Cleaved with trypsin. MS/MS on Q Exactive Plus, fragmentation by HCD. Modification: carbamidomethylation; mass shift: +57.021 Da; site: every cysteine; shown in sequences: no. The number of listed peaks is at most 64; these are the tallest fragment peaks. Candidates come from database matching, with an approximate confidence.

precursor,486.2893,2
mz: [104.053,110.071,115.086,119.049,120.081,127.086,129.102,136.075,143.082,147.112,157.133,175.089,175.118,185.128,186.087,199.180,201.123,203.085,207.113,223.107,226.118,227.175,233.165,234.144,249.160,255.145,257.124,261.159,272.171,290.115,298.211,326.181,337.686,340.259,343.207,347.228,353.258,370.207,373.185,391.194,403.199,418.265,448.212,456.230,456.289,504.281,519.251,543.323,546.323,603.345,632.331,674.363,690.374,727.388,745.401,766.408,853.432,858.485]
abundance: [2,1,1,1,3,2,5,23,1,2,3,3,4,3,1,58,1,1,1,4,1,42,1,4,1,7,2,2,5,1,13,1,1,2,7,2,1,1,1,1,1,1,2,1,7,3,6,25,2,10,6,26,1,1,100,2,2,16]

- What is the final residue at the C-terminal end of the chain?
  Arginine (R)

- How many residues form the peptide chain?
  It contains 9 residues.

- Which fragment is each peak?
  104.053 immonium M, 157.133 internal LA-CO, 175.089 internal AM-CO, 175.118 y1, 185.128 internal LA, 199.180 a2, 201.123 internal SL, 203.085 internal AM, 227.175 b2, 255.145 y2-NH3, 272.171 y2, 290.115 internal AMS, 298.211 b3, 326.181 y3-NH3, 337.686 y6^2+, 343.207 y3, 403.199 internal LAMS, 456.289 y4, 543.323 y5, 674.363 y6, 727.388 y7-H2O, 745.401 y7, 858.485 y8

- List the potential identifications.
  ILAMSLAPR (99%)
Probable co-eluting peptide: DKFLVSYGGAALSK, 3+, precursor 485.93. Ions: 147.112 y1, 234.144 y2, 347.228 y3, 391.194 b3, 418.265 y4, 504.281 b4, 546.323 y6, 603.345 b5, 766.408 y8